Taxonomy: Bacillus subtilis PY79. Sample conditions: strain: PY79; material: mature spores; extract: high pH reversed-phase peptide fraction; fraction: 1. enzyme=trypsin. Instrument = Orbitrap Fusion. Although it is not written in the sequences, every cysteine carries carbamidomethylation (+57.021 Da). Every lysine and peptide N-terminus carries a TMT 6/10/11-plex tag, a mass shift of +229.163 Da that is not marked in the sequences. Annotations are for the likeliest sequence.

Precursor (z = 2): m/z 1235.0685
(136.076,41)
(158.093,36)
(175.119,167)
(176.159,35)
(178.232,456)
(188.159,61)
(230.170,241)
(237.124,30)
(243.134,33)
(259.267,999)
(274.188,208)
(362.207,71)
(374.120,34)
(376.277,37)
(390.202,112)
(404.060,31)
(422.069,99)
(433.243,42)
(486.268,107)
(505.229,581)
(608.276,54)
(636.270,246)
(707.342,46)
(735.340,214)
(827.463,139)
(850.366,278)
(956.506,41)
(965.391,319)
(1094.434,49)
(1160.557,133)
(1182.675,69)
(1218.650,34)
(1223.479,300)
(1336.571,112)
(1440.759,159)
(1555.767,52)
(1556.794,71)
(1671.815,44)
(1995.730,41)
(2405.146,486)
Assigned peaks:
| m/z | ion |
|---|---|
| 158.093 | y1-NH3 |
| 175.119 | y1 |
| 230.170 | cleaved tag |
| 243.134 | int(EL) |
| 274.188 | y2 |
| 362.207 | a1 |
| 374.120 | int(DEE) |
| 390.202 | b1 |
| 486.268 | y4-CH4SO |
| 505.229 | b2 |
| 608.276 | a3 |
| 636.270 | b3 |
| 707.342 | a4 |
| 735.340 | b4 |
| 827.463 | y7-CH4SO |
| 850.366 | b5 |
| 956.506 | y8-CH4SO |
| 965.391 | b6 |
| 1094.434 | b7 |
| 1182.675 | y10-CH4SO |
| 1223.479 | b8 |
| 1336.571 | b9 |
| 1440.759 | y12-CH4SO |
Top hit: CDMVDDEELLELVEM(ox)EVR, probability 99%
Elemental formula: C99[13C]4H170N23[15N]O39S3 | Theoretical neutral mass: 2468.1324 Da | Backbone bonds with an ion: 11 of 17 | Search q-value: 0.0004 | Source protein: Elongation factor Tu (tuf, P33166) | Location: 139-156 | Species: Bacillus subtilis | Order not fixed by the main ion series: L10-E16